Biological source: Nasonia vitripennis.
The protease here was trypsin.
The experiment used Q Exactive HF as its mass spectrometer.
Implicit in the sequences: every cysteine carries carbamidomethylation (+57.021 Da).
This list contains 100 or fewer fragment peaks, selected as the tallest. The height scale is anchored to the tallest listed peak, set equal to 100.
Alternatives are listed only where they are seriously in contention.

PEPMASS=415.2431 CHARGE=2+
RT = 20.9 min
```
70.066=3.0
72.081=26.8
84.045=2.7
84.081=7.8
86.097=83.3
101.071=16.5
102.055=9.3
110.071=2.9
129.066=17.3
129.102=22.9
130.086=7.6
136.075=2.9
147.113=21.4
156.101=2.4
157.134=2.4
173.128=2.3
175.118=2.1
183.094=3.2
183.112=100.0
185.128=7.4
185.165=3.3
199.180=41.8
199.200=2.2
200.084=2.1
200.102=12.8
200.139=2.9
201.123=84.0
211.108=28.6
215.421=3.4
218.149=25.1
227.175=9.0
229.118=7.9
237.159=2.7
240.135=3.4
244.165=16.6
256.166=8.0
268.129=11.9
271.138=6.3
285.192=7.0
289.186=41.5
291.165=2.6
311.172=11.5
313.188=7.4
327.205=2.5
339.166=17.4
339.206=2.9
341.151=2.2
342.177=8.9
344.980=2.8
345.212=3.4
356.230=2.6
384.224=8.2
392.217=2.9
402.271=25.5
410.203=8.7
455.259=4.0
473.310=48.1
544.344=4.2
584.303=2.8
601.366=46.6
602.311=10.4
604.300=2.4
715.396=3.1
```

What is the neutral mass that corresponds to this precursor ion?
First m/z − 1.00728, then × 2: 828.472 Da.

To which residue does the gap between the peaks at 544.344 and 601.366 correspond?
Peak-to-peak difference 57.022; matches glycine (G), residue mass 57.021.

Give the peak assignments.
147.113 is y1+ | 218.149 is y2+ | 289.186 is y3+ | 402.271 is y4+ | 473.310 is y5+ | 237.159 is y5++ | 544.344 is y6+ | 601.366 is y7+ | 229.118 is b2+ | 129.102 is y1-H2O+ | 130.086 is y1-NH3+ | 200.139 is y2-H2O+ | 211.108 is b2-H2O+ | 268.129 is b3-H2O+ | 339.166 is b4-H2O+ | 410.203 is b5-H2O+ | 102.055 is a1+ | 201.123 is a2+ | 101.071 is internal GA-CO | 129.066 is internal GA | 157.134 is internal AI-CO | 185.128 is internal AI | 200.102 is internal GAA | 256.166 is internal AAI | 313.188 is internal GAAI | 327.205 is internal AAIA | 72.081 is imm. V | 84.045 is imm. E-H2O | 84.081 is imm. K-NH3 | 86.097 is imm. L/I

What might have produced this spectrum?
{"EVGAAIAAK": "very high"}

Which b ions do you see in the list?
b2.

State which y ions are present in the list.
y1, y2, y3, y4, y5, y6 and y7.

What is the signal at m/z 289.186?
The peak at m/z 289.186 belongs to y3+, i.e. the last 3 residues (AAK), charge 1+.

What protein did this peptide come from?
NADP-dependent oxidoreductase domain-containing protein (A0A7M6UVA9), residues 57 to 65.